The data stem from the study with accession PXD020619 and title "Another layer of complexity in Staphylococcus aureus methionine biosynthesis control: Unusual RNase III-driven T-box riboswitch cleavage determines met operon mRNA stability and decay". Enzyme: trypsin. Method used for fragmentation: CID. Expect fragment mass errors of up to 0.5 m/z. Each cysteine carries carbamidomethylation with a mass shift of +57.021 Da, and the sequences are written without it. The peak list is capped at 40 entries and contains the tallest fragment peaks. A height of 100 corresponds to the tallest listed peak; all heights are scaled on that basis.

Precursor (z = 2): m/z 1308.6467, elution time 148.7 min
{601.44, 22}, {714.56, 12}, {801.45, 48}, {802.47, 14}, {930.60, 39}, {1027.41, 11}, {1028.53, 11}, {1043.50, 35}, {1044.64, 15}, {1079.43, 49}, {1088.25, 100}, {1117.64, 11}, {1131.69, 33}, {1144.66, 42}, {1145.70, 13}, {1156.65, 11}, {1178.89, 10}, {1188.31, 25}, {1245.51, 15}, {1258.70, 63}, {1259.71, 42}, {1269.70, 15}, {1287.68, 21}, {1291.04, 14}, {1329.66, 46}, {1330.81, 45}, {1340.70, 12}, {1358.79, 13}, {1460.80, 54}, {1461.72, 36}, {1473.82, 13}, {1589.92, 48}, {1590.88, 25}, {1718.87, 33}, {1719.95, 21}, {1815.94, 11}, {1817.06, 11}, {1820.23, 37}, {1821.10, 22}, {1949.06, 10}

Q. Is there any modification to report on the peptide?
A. Yes (a heavy SILAC label on K23).

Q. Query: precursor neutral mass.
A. From (m/z − 1.00728) × 2 we get 2615.279 Da.

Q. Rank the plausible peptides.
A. LQISPEETEEMANTLESILDFAK[Label:13C(6)15N(2)] - firm

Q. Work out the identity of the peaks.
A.
  601.44 y5
  714.56 y6
  801.45 y7
  802.47 y7 isotope
  930.60 y8
  1027.41 b9
  1043.50 y9
  1044.64 y9 isotope
  1088.25 y19²⁺
  1131.69 y20²⁺
  1144.66 y10
  1145.70 y10 isotope
  1156.65 b10
  1188.31 y21²⁺
  1258.70 y11
  1259.71 y11 isotope
  1269.70 b11-H2O
  1287.68 b11
  1329.66 y12
  1330.81 y12 isotope
  1340.70 b12-H2O
  1358.79 b12
  1460.80 y13
  1461.72 y13 isotope
  1589.92 y14
  1590.88 y14 isotope
  1718.87 y15
  1719.95 y15 isotope
  1815.94 b16
  1817.06 b16 isotope
  1820.23 y16
  1821.10 y16 isotope
  1949.06 y17

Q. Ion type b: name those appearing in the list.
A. b9, b10, b11, b12 and b16.